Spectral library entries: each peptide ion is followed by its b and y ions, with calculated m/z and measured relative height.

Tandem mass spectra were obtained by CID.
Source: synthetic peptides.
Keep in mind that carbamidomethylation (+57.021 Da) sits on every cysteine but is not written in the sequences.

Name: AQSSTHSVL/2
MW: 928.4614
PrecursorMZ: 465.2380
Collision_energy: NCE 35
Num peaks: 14
132.102 27 y1
200.103 426 b2
287.135 67 b3
318.202 13 y3
350.156 27 b7++
399.691 546 b8++
429.719 93 y8++
455.261 27 y4
556.309 40 y5
612.274 27 b6
643.341 146 y6
699.306 40 b7
730.373 999 y7
798.374 653 b8

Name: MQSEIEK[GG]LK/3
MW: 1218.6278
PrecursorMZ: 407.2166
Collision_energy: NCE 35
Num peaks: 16
147.113 150 y1
251.671 90 y3++
260.197 490 y2
316.192 90 y4++
347.138 30 b3
372.734 210 y5++
437.256 20 y6++
476.181 569 b4
480.726 999 b7++
502.335 829 y3
537.268 939 b8++
544.801 190 y8++
589.265 320 b5
631.377 400 y4
718.308 80 b6
744.461 30 y5

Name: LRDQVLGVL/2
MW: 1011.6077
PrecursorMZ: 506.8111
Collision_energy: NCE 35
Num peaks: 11
231.170 20 y2
270.192 10 b2
288.192 40 y3
385.219 40 b3
391.730 20 b7++
401.276 50 y4
441.264 999 b8++
612.346 80 b5
725.430 130 b6
782.452 60 b7
881.520 100 b8

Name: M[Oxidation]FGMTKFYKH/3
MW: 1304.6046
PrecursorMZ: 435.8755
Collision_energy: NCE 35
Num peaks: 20
156.077 358 y1
284.172 21 y2
295.111 95 b2
297.655 137 y4++
352.133 32 b3
361.703 21 y5++
412.227 999 y6++
447.235 53 y3
477.747 95 y7++
483.173 32 b4
506.258 704 y8++
511.727 21 b8++
575.775 242 b9++
579.792 400 y9++
584.221 179 b5
594.303 95 y4
712.316 21 b6
823.446 32 y6
859.384 11 b7
1022.447 95 b8

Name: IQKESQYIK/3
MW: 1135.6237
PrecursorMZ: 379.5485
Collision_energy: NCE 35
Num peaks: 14
130.602 29 y2++
147.113 59 y1
242.150 176 b2
260.197 29 y2
293.663 29 b5++
357.693 235 b6++
370.245 206 b3
423.260 176 y3
439.224 206 b7++
448.248 999 y7++
495.766 88 b8++
512.277 646 y8++
638.351 29 y5
767.393 59 y6

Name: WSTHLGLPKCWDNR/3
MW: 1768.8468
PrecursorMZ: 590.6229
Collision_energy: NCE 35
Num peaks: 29
175.119 20 y1
256.616 30 b4++
274.119 40 b2
289.162 659 y2
341.669 10 b6++
375.653 130 y5++
404.189 30 y3
439.701 20 y6++
446.737 10 b8++
488.227 310 y7++
510.785 30 b9++
512.225 50 b4
544.769 80 y8++
573.280 599 y9++
625.309 90 b5
629.822 140 y10++
682.331 40 b6
683.840 30 b11++
698.351 200 y11++
741.353 999 b12++
748.875 480 y12++
750.299 360 y5
792.391 390 y13++
795.415 210 b7
798.375 50 b13++
878.394 20 y6
892.468 20 b8
975.447 40 y7
1020.562 40 b9

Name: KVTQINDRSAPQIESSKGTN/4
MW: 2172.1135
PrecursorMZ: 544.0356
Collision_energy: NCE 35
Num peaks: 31
291.130 20 y3
297.148 30 y6++
361.669 50 y7++
400.219 10 b7++
404.223 20 b11+++
418.211 140 y8++
419.225 40 y4
446.909 370 b12+++
457.277 10 b4
484.604 450 b13+++
506.257 110 y5
521.786 110 b9++
527.618 839 b14+++
530.767 90 y10++
535.261 480 y15+++
556.629 30 b15+++
557.304 380 b10++
593.289 559 y6
605.831 30 b11++
615.641 20 y17+++
628.338 110 b17+++
669.860 999 b12++
681.027 330 b19+++
682.347 10 y19+++
687.852 20 y13++
722.332 320 y7
726.402 599 b13++
790.923 50 b14++
799.431 20 b7
835.416 100 y8
877.955 20 b16++

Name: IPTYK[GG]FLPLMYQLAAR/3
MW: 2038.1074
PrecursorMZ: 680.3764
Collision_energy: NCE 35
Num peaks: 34
211.144 30 b2
246.156 60 y2
317.193 130 y3
361.203 60 y6++
426.723 50 y7++
430.277 230 y4
432.734 30 b6++
475.255 250 b4
489.276 130 b7++
531.792 999 y9++
537.803 70 b8++
558.336 240 y5
588.334 60 y10++
594.345 140 b9++
659.865 180 b10++
661.868 70 y11++
717.393 70 b5
721.399 500 y6
741.397 160 b11++
782.937 20 y12++
805.426 100 b12++
852.440 300 y7
861.968 200 b13++
864.461 130 b6
897.487 170 b14++
914.993 50 y14++
933.005 50 b15++
963.519 60 y15++
965.524 60 y8
977.545 360 b7
1062.576 250 y9
1074.598 20 b8
1187.682 40 b9
1318.723 30 b10

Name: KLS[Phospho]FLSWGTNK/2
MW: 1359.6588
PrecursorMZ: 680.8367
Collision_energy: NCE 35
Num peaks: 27
242.186 380 b2
261.156 90 y2
362.203 90 y3
378.688 10 b6++
403.214 30 y7++
409.185 60 b3
419.225 440 y4
471.728 30 b7++
476.748 30 y8++
500.239 20 b8++
550.762 70 b9++
556.253 80 b4
560.247 70 y9++
605.304 669 y5
607.784 110 b10++
616.789 190 y10++
669.337 260 b5
692.336 739 y6
756.369 170 b6
805.420 460 y7
942.448 210 b7
952.489 999 y8
999.470 70 b8
1100.518 90 b9
1119.487 440 y9
1214.561 170 b10
1232.571 140 y10

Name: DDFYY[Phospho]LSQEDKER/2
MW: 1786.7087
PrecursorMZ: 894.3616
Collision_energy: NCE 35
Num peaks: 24
304.162 30 y2
378.130 130 b3
432.257 400 y3
446.212 30 y7++
502.754 50 y8++
541.193 90 b4
547.283 170 y4
624.269 230 y9++
676.326 250 y5
705.800 410 y10++
779.335 999 y11++
784.223 290 b5
804.385 250 y6
807.306 50 b12++
836.848 809 y12++
897.307 50 b6
984.339 60 b7
1004.501 559 y8
1112.397 30 b8
1241.440 40 b9
1247.530 320 y9
1356.467 60 b10
1410.594 70 y10
1613.604 60 b12

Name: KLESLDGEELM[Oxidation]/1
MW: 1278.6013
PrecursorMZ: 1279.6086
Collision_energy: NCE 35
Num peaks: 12
571.345 50 b5
594.244 10 y5
686.372 490 b6
709.271 20 y6
743.393 30 b7
822.355 20 y7
872.436 240 b8
909.387 50 y8
1001.479 370 b9
1038.430 20 y9
1114.563 999 b10
1151.514 30 y10

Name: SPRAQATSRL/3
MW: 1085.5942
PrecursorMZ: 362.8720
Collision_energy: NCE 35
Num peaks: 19
171.100 31 b3++
185.092 31 b2
206.619 31 b4++
238.645 187 y4++
270.648 437 b5++
274.164 47 y5++
288.203 125 y2
306.167 265 b6++
341.193 47 b3
356.690 999 b7++
375.235 421 y3
412.230 47 b4
451.762 312 y8++
476.283 593 y4
478.257 78 b9++
500.288 328 y9++
540.289 156 b5
547.320 375 y5
611.326 78 b6